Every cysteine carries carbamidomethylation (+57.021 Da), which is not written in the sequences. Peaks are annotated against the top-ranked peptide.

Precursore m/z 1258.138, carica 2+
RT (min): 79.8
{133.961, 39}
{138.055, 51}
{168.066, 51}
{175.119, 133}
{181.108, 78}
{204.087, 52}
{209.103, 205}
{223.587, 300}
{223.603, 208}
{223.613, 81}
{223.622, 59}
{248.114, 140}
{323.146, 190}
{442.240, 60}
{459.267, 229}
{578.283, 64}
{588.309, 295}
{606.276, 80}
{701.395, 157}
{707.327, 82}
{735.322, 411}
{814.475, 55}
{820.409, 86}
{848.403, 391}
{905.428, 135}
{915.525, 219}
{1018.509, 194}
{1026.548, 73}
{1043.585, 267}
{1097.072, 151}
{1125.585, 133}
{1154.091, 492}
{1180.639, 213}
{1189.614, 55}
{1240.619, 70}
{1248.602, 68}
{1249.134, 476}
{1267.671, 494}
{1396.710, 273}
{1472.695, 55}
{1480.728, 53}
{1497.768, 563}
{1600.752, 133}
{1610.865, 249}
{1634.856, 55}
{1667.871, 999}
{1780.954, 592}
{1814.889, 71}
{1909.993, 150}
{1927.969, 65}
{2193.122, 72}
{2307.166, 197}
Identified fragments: y1 (175.119), a2 (181.108), b2 (209.103), b3-H2O (248.114), b4 (323.146), y4-NH3 (442.240), y4 (459.267), a6 (578.283), y5 (588.309), b6 (606.276), y6 (701.395), a7 (707.327), b7 (735.322), y7 (814.475), a8 (820.409), b8 (848.403), b9 (905.428), y8 (915.525), b10 (1018.509), y9-NH3 (1026.548), y9 (1043.585), y19++ (1097.072), y20++ (1125.585), y21++ (1154.091), y10 (1180.639), y22++ (1189.614), b12 (1248.602), parent-H2O++ (1249.134), y11 (1267.671), y12 (1396.710), b14 (1472.695), y13-NH3 (1480.728), y13 (1497.768), b15 (1600.752), y14 (1610.865), y15 (1667.871), y16 (1780.954), b17 (1814.889), y17 (1909.993), b18 (1927.969), y19 (2193.122), y21 (2307.166)
Best candidate: HAGGPWELGLTESHQTLIENGLR
Probability: 99%
Mods: none; Molecular formula: C110H171N33O35; Monoisotopic mass: 2514.2615 Da; Share of listed intensity explained: 90%; Bond coverage: 19 of 22; Protein: glutamate synthase (ferredoxin) (KK1_032080, A0A151RUY7); Species: Cajanus cajan; Precursor neutral mass: 2514.261 Da; Order not fixed by the main ion series: P5-W6, N20-L22

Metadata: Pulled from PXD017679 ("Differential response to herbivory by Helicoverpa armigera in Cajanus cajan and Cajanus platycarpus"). Sample origin: Cajanus cajan. Sample details: material: leaf. The digest was prepared with trypsin. Spectra were acquired on Q Exactive HF.